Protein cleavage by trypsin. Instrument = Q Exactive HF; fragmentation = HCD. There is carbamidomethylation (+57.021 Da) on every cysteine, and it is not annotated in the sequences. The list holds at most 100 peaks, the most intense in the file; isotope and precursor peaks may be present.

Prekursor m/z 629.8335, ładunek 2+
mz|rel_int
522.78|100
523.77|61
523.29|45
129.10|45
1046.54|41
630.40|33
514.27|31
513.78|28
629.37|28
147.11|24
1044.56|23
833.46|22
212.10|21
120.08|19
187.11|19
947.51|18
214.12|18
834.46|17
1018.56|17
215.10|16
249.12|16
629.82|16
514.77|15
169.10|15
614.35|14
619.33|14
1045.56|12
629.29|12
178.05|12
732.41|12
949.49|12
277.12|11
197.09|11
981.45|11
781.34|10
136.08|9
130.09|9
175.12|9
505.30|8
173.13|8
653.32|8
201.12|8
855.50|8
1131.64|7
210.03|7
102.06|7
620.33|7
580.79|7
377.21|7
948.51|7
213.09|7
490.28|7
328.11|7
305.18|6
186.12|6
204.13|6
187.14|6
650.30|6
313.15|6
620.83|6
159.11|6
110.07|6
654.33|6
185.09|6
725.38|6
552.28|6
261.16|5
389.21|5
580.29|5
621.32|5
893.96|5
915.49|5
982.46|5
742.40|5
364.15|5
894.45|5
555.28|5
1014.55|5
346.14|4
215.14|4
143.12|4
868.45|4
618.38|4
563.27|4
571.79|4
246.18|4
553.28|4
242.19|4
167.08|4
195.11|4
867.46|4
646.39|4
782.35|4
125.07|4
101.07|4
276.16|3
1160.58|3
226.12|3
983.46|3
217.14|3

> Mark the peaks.
147.11 (y1) | 276.16 (y2) | 377.21 (y3) | 490.28 (y4) | 619.33 (y5) | 732.41 (y6) | 833.46 (y7) | 947.51 (y8) | 1044.56 (y9) | 522.78 (y9^2) | 580.29 (y10^2) | 215.10 (b2) | 129.10 (y1-18) | 130.09 (y1-17) | 513.78 (y9-18^2) | 514.27 (y9-17^2) | 571.79 (y10-17^2) | 197.09 (b2-18) | 187.11 (a2) | 313.15 (PNT internal) | 555.28 (PNTLE internal) | 102.06 (immonium E) | 523.29 (y9^2 13C) | 580.79 (y10^2 13C) | 834.46 (y7 13C) | 948.51 (y8 13C) | 1045.56 (y9 13C)

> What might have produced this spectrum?
VDPNTLELTEK
Certainty: 99%
Probably co-isolated: KLYIQPGDVVK [z=2] - 242.19 (b2) | 246.18 (y2) | 614.35 (y6) | 646.39 (b5) | 855.50 (y8) | 915.49 (b8) | 1018.56 (y9) | 1131.64 (y10)